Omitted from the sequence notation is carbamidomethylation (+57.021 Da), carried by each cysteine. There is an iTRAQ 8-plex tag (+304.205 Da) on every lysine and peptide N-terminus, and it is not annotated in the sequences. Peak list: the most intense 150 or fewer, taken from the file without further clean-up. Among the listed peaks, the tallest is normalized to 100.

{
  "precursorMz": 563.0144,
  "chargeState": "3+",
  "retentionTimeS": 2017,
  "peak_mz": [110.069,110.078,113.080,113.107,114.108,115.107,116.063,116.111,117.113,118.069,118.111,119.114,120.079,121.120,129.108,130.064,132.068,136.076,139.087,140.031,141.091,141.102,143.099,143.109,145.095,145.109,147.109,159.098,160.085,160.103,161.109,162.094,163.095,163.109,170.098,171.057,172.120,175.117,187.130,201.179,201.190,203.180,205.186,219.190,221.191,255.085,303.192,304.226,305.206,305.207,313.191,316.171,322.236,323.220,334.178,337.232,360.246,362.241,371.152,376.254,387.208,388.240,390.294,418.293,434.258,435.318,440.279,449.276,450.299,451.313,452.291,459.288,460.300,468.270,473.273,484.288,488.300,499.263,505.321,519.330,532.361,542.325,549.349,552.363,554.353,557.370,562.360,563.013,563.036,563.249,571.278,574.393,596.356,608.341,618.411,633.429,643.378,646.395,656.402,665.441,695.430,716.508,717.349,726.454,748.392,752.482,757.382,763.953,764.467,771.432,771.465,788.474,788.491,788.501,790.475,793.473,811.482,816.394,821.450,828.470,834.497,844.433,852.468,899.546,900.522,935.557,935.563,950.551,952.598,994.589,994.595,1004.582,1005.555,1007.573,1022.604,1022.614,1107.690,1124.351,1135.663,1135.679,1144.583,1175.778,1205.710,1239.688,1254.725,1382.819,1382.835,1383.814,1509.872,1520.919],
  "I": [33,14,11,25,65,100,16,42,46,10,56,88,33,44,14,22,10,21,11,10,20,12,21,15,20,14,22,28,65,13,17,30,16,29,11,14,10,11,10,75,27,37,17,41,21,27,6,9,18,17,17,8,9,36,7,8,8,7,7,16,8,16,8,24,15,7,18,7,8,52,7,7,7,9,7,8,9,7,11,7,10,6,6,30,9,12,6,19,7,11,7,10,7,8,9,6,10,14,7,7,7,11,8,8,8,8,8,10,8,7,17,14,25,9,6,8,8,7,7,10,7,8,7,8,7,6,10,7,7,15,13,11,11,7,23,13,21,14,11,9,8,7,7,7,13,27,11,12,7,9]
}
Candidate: IRVDFSITK
Probability: 99%
Alternatives: none in contention
Calculated mass: 1686.0290 Da; Share of listed intensity explained: 32%; Backbone bonds with an ion: 8 of 8; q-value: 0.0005; Protein match: Transformer-2 protein homolog beta (Tra2b, P62996)
Assignments: 115.107 reporter, 119.114 reporter, 114.108 reporter, 118.111 reporter, 451.313 y1, 117.113 reporter, 121.120 reporter, 116.111 reporter, 552.363 y2, 113.107 reporter, 788.491 b4, 418.293 b1, 1022.604 b6, 563.013 precursor^3, 771.465 b4-NH3, 994.595 a6, 557.370 b2-NH3, 1004.582 b6-H2O, 1005.555 b6-NH3, 574.393 b2, 935.563 b5, 1135.679 b7, 899.546 y5, 390.294 a1, 337.232 b3^2, 752.482 y4, 665.441 y3

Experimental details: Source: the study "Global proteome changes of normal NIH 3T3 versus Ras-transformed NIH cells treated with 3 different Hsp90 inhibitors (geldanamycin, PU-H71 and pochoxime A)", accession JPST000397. Organism of origin: Mus musculus. Enzymatic digestion was performed using trypsin. Instrument: TripleTOF 5600.